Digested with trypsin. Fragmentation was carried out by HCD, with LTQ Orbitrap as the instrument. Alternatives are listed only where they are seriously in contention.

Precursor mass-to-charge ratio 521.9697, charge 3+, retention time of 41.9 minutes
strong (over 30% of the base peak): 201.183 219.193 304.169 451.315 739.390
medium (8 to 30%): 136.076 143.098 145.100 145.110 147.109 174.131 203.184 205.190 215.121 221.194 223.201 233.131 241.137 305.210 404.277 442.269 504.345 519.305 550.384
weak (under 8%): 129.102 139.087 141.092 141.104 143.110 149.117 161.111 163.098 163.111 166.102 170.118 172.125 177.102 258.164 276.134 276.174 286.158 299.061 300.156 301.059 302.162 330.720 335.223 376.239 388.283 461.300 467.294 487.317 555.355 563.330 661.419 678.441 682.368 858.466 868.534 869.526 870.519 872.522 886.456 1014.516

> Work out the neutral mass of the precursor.
1562.887 Da, found by subtracting 1.00728 from the m/z and multiplying the difference by 3.

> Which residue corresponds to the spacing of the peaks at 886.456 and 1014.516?
For a gap of 128.060, the match is glutamine (Q), with residue mass 128.059.

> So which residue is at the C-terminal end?
Residue: lysine (K).

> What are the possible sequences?
[iTRAQ8plex]-VDYGFQVK[iTRAQ8plex] - very strong

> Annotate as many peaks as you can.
{"imm Y": 136.076, "cleaved tag": 305.210, "b1": 404.277, "y1": 451.315, "b2": 519.305, "y2": 550.384, "y3-NH3": 661.419, "y3": 678.441, "b3": 682.368, "b4": 739.390, "a5": 858.466, "b5": 886.456, "b6": 1014.516}

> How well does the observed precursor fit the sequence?
The calculated m/z comes out at 521.9712, for an error of -2.9 ppm.

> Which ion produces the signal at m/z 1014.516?
You are looking at b6 at m/z 1014.516, which corresponds to the first 6 residues (VDYGFQ), charge 1+.